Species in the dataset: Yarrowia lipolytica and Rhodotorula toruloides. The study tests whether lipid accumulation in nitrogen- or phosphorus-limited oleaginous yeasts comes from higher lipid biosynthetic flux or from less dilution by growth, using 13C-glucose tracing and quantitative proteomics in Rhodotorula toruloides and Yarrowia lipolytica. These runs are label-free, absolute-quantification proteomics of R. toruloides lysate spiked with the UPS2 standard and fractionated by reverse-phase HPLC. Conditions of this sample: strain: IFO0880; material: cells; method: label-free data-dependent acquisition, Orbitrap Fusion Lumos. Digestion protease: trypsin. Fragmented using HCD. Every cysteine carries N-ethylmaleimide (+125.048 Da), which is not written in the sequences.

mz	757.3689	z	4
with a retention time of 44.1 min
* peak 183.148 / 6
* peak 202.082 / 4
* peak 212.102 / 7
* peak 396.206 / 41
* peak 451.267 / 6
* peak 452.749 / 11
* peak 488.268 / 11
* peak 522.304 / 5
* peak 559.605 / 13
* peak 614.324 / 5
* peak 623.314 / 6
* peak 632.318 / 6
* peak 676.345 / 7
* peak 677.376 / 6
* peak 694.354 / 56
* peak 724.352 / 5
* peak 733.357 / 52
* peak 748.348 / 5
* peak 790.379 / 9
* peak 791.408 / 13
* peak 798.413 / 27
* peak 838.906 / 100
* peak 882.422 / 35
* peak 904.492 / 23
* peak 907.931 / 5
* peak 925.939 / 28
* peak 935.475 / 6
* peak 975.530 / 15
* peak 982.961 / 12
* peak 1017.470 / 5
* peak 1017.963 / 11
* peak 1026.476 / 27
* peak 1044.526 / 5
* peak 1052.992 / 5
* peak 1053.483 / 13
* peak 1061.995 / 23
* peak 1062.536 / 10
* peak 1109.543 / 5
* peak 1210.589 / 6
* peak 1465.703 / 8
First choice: HSLLAGDPIASNSSPNPSATSSHPSPSASPR
How sure: 0.99
Elemental formula: C126H200N40O47 | Theoretical neutral mass: 3025.4490 Da | Error: -0.8 ppm | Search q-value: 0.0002 | Precursor neutral mass: 3025.446 Da
Ion assignments:
202.082: int. SN
212.102: int. PN
396.206: b8++
451.267: b4
452.749: b9++
488.268: b10++
522.304: b5
559.605: y17+++
614.324: y6
623.314: b13-H2O++
632.318: b13++
676.345: b7-H2O
694.354: b7
733.357: y15++
790.379: y16++
791.408: b8
798.413: y8
838.906: y17++
882.422: y18++
904.492: b9
925.939: y19++
935.475: y9
975.530: b10
982.961: y20++
1017.470: y21-H2O++
1017.963: y21-NH3++
1026.476: y21++
1052.992: y22-H2O++
1053.483: y22-NH3++
1061.995: y22++
1109.543: y11
1210.589: y12
1465.703: y15